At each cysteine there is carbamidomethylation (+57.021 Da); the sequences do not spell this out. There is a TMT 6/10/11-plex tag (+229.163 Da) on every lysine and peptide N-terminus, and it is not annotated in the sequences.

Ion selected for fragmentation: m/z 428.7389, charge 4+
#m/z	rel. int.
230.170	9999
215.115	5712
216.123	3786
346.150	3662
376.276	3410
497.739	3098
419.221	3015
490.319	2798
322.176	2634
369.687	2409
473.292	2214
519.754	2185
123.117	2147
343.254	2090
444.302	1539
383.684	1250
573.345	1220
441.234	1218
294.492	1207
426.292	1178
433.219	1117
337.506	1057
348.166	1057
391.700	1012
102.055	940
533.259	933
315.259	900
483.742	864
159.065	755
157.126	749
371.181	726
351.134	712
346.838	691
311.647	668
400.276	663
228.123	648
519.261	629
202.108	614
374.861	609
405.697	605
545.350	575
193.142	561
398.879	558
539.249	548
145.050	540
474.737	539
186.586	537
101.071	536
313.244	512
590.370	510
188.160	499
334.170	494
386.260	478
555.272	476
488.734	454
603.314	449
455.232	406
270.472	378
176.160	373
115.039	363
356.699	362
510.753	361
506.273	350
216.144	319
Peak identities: y1 +K at 376.276 | y2 +N at 490.319 | y7++ at 506.273 | b1 +L at 343.254 | b2 +T at 444.302 | b3 +E at 573.345 | y2-NH3 at 473.292 | b2-H2O at 426.292 | a1 at 315.259 | a3 at 545.350 | imm Q at 101.071 | imm E at 102.055 | intact tag at 230.170
Top hit: LTEQAVEAINK and a calcium ion in place of two protons (+37.947 Da), position not fixed by the fragments (prob. 0.90)
Taxon: Mus musculus
Neutral mass: 1710.926 Da

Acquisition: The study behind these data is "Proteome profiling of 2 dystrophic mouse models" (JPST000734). Taxon: Mus musculus. Recorded for this sample: strain: C57BL/6 background; material: tibialis anterior muscle; health: mixed: healthy and Duchenne muscular dystrophy models; time: 16 weeks of age; multiplexed genotypes: wild type, mdx, mdx52 (3 mice each); fraction: IEF fraction 50. Digestion: trypsin. Run on Q Exactive, fragmented with HCD.